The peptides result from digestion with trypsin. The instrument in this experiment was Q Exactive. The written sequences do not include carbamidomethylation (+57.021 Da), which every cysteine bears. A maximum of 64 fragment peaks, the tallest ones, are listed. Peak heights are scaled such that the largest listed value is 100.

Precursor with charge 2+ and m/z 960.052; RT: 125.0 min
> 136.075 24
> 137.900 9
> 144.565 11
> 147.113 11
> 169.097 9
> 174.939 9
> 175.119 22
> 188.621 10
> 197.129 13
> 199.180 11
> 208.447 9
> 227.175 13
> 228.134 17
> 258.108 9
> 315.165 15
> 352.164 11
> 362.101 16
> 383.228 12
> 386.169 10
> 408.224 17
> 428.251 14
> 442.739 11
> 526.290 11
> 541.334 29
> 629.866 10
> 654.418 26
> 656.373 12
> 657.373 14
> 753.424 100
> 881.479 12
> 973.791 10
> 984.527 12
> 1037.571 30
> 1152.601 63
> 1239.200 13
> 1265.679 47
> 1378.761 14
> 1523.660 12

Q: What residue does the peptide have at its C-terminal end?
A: Arginine (R)

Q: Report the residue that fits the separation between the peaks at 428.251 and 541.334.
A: They sit 113.083 apart, and that matches leucine or isoleucine (L/I) (residue mass 113.084).

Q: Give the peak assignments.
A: y1 at 175.119 | y6 at 656.373 | y7 at 753.424 | y8 at 881.479 | y10 at 1037.571 | y11 at 1152.601 | y12 at 1265.679 | y13 at 1378.761 | b2 at 227.175 | b4 at 428.251 | b5 at 541.334 | b6 at 654.418 | a2 at 199.180 | internal NL at 228.134 | internal LSN at 315.165

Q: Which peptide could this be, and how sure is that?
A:
1. LLSNLLIN(deam)GVQPPPLSSR 99%

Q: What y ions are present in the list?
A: y1, y6, y7, y8, y10, y11, y12 and y13.

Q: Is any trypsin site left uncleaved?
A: None.